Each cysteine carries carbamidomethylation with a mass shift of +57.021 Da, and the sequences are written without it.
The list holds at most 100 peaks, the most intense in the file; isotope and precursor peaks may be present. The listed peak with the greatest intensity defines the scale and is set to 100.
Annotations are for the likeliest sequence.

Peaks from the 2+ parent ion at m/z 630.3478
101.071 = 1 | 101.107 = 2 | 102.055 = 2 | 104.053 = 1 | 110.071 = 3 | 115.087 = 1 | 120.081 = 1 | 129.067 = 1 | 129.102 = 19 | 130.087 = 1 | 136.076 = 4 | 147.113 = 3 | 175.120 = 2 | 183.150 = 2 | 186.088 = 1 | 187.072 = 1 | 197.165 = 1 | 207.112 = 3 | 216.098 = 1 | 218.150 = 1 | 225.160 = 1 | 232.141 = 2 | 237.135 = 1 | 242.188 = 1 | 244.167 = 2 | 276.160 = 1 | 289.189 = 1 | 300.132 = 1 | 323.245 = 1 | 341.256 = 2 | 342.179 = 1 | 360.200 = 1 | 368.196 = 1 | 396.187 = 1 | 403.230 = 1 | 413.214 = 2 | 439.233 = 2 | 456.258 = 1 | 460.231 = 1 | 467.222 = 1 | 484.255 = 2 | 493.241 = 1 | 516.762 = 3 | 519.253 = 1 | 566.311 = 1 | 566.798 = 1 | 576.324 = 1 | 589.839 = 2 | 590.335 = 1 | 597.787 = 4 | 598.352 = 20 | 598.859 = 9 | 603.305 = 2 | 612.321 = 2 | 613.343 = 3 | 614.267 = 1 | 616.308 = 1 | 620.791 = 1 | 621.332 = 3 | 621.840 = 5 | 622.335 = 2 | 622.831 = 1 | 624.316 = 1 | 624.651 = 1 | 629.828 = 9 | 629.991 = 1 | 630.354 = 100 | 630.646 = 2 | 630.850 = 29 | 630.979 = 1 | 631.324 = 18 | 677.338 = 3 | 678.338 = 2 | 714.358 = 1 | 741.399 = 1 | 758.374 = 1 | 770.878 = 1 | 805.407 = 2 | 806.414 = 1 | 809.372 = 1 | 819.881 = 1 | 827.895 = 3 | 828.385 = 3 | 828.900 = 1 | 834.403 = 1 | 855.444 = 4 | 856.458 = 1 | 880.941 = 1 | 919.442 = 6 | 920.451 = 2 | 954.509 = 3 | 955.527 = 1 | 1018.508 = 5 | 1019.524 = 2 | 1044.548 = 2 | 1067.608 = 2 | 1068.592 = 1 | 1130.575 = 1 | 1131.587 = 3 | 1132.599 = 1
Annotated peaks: 175.12 is y1 +R; 232.14 is y2 +G; 360.20 is y3 +Q; 677.34 is y6 +GM[Oxidation]I; 805.41 is y7 +Q; 919.44 is y8 +N; 460.23 is y8++; 1018.51 is y9 +V; 1131.59 is y10 +L; 566.31 is y10++; 242.19 is b2 +KL; 341.26 is b3 +V; 456.26 is y4-NH3; 603.31 is y5-NH3; 613.34 is y6-CH4SO; 741.40 is y7-CH4SO; 855.44 is y8-CH4SO; 954.51 is y9-CH4SO; 225.16 is b2-NH3; 323.25 is b3-H2O; 101.11 is a1; 598.35 is parent-CH4SO++; 621.33 is parent-H2O++; 621.84 is parent-NH3++; 630.35 is parent++; 300.13 is internal NQG; 342.18 is internal VNQ; 101.07 is immonium Q; 104.05 is immonium M; 598.86 is parent-CH4SO++ M+1; 630.85 is parent++ M+1; 678.34 is y6 M+1; 806.41 is y7 M+1; 920.45 is y8 M+1; 1132.60 is y10 M+1
Best match: KLVNQGM[Oxidation]IQGR, 0.99
Calculated monoisotopic mass: 1258.6816 Da

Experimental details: The protease used was trypsin. Instrument: Orbitrap Exploris 480, HCD.